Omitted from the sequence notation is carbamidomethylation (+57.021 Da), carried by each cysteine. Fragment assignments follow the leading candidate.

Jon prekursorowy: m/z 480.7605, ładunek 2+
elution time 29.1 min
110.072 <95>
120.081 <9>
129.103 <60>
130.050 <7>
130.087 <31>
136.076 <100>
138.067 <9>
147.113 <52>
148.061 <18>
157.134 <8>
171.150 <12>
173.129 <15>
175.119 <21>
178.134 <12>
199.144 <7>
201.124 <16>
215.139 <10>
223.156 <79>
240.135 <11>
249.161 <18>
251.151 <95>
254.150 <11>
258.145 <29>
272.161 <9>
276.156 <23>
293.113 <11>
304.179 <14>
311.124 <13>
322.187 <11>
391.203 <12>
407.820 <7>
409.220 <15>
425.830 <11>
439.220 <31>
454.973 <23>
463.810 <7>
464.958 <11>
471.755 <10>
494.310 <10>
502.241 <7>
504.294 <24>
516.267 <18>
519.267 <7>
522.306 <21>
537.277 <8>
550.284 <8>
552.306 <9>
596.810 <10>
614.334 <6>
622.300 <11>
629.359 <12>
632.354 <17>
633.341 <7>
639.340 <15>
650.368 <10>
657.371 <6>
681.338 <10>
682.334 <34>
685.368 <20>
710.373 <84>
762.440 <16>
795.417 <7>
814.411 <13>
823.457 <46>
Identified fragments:
147.113  y1 +K
276.156  y2 +E
439.220  y3 +Y
552.306  y4 +I
639.340  y5 +S
710.373  y6 +A
823.457  y7 +L
251.151  b2 +HL
322.187  b3 +A
409.220  b4 +S
522.306  b5 +I
685.368  b6 +Y
814.411  b7 +E
129.103  y1-H2O
130.087  y1-NH3
258.145  y2-H2O
304.179  b3-H2O
504.294  b5-H2O
223.156  a2
494.310  a5
657.371  a6
471.755  prec-H2O++
173.129  internal SI-CO
201.124  internal SI
254.150  internal LAS-H2O
272.161  internal LAS
293.113  internal YE
110.072  imm. H
136.076  imm. Y
Rank 1: HLASIYEK 0.99
Theoretical neutral mass: 959.5076 Da
Precursor error: -1.2 ppm
Explained intensity: 70%
Bond coverage: 7 of 7
Species: Homo sapiens
Order not shown by the fragments: none

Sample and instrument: Sample source (organism): Homo sapiens. Fragmentation method: HCD.